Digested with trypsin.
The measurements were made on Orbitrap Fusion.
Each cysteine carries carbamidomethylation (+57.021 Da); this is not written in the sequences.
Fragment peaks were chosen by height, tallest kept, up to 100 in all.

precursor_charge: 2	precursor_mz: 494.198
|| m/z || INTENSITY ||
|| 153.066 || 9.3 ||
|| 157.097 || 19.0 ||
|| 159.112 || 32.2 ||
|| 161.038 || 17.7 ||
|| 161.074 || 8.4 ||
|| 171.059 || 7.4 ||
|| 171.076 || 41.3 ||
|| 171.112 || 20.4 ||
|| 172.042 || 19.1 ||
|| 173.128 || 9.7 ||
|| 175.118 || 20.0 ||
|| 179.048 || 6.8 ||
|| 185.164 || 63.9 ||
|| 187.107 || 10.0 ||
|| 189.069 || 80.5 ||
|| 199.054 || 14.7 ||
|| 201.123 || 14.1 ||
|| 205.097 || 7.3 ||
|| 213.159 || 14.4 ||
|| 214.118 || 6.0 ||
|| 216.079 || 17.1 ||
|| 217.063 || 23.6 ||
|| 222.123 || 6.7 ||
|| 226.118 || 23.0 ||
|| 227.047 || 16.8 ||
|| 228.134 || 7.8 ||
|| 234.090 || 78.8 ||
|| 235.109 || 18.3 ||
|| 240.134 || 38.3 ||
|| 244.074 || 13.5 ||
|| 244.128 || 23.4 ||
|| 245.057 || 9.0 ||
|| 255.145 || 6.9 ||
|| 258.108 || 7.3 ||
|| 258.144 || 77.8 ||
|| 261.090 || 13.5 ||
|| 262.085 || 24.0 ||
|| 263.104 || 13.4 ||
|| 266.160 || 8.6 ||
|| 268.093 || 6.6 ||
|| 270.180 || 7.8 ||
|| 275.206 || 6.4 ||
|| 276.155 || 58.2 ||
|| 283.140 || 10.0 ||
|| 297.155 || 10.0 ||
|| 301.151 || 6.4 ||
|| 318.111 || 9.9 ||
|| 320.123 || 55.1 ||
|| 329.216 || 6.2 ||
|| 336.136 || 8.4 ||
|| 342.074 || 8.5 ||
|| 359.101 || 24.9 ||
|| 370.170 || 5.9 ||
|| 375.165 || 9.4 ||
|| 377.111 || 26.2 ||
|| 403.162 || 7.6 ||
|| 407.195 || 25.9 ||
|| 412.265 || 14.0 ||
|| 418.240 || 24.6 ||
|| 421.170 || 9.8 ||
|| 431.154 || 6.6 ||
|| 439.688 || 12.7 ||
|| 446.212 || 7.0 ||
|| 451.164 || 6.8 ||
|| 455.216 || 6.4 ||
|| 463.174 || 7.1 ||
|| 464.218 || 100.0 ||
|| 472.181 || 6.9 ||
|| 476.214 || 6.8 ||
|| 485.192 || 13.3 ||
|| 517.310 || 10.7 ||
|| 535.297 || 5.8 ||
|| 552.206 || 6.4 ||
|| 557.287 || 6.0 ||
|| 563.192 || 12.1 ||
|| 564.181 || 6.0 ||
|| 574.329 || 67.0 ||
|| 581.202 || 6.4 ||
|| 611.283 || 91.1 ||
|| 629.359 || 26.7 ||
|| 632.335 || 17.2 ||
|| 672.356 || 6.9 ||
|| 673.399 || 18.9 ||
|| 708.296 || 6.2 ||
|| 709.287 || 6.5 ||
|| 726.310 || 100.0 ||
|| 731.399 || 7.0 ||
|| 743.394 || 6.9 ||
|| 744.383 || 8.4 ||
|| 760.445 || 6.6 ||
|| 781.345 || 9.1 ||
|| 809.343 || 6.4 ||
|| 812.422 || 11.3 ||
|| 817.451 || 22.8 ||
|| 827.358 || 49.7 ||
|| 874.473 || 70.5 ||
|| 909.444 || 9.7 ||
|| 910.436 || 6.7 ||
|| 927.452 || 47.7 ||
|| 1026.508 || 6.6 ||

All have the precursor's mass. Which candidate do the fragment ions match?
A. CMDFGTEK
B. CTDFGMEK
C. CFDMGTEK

B, peptide CTDFGMEK. Tally of matched b and y ions: 2 for A, 9 for B and 3 for C.

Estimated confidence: 99%
Annotated peaks:
* 234.090 = a2
* 244.074 = b2-18
* 258.144 = y2-18
* 262.085 = b2
* 276.155 = y2
* 318.111 = internal GME
* 320.123 = internal DFG
* 336.136 = internal FGM
* 359.101 = b3-18
* 377.111 = b3
* 407.195 = y3
* 421.170 = internal TDFG
* 451.164 = internal DFGM
* 464.218 = y4
* 485.192 = p-18(2+)
* 563.192 = b5-18
* 581.202 = b5
* 611.283 = y5
* 708.296 = y6-18
* 709.287 = y6-17
* 726.310 = y6
* 809.343 = y7-18
* 827.358 = y7